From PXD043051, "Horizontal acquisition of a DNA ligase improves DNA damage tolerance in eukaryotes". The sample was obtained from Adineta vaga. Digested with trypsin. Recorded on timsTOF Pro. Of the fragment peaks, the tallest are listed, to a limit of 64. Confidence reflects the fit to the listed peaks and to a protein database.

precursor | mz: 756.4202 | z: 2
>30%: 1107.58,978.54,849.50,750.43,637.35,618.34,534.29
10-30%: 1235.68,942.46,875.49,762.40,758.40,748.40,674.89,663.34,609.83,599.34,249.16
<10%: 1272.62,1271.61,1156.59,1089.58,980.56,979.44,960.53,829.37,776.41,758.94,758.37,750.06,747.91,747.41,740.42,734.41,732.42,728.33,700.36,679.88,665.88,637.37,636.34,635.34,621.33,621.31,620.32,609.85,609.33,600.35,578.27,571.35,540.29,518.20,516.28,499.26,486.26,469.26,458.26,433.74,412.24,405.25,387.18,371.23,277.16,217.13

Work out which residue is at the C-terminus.
R = arginine.

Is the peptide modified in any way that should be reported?
No modifications to list.

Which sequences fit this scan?
* YIKEEVLPAFFR	0.99

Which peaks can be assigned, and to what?
y3 +FFR	469.26
y4 +A	540.29
y5 +P	637.35
y6 +L	750.43
y7 +V	849.50
y8 +E	978.54
y9 +E	1107.58
y10 +K	1235.68
y10^2+	618.34
y11^2+ +I	674.89
b2 +YI	277.16
b3 +K	405.25
b4 +E	534.29
b5 +E	663.34
b6 +V	762.40
b7 +L	875.49
y5-NH3	620.32
y8-H2O	960.53
y9-H2O	1089.58
y10-H2O^2+	609.33
y10-NH3^2+	609.83
y11-H2O^2+	665.88
b4-H2O	516.28
a2	249.16
a5	635.34
a6	734.41
prec-H2O^2+	747.41
prec-NH3^2+	747.91
internal IKE	371.23
internal KEEV	486.26

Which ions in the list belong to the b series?
b2, b3, b4, b5, b6 and b7.

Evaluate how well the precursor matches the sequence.
The calculated m/z equals 756.4165; accordingly, the error equals +4.9 ppm.

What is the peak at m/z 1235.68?
The peak at m/z 1235.68 is the ion y10, which here means the last 10 residues (KEEVLPAFFR), charge 1+.